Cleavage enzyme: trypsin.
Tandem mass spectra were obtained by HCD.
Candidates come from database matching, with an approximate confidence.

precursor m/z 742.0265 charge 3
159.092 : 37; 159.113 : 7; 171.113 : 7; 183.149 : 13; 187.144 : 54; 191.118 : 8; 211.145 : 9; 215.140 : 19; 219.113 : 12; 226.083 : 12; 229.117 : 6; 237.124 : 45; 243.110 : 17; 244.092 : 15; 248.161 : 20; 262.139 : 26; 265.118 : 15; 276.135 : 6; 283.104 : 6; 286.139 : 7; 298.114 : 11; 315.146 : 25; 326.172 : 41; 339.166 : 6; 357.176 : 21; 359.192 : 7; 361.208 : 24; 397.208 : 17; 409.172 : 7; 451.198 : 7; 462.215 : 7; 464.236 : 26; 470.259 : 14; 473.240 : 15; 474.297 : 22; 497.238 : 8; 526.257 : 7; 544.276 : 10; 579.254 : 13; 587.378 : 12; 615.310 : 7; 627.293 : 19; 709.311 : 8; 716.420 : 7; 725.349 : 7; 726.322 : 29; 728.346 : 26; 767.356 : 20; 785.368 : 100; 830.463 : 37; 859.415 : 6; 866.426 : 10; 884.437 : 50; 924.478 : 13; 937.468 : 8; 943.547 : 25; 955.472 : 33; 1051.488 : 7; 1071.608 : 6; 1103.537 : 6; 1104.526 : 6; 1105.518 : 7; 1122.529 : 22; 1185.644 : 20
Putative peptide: TYWQFPLDAFAVGTYSETK [firm, 99%]
PTMs: none; Formula: C106H146N22O31; Error: +2.4 ppm; Explained intensity: 61%; Bond coverage: 13 of 18
Annotated peaks: W immonium 159.092; AV internal 171.113; PL-CO internal 183.149; AF-CO internal 191.118; PL internal 211.145; AF internal 219.113; LD internal 229.117; a_2 237.124; y_2 248.161; b_2 265.118; QF internal 276.135; WQ internal 315.146; PLD internal 326.172; y_3-H2O 359.192; PLDA internal 397.208; GTYS internal 409.172; b_3 451.198; WQF internal 462.215; y_4 464.236; FPLD internal 473.240; PLDAF internal 544.276; b_4 579.254; PLDAFA internal 615.310; y_5 627.293; b_5 726.322; y_6 728.346; y_7-H2O 767.356; y_7 785.368; y_8-H2O 866.426; y_8 884.437; y_9-H2O 937.468; y_9 955.472; b_8 1051.488; b_9 1122.529
Likely interfering peptide: TIGNAGLDISVNQLNEIIVDK, charge 3, m/z 742.74; its peaks: b_2 215.140; y_2 262.139; y_3 361.208; y_5 587.378; y_6 716.420; y_7 830.463; y_8 943.547; y_9 1071.608; y_10 1185.644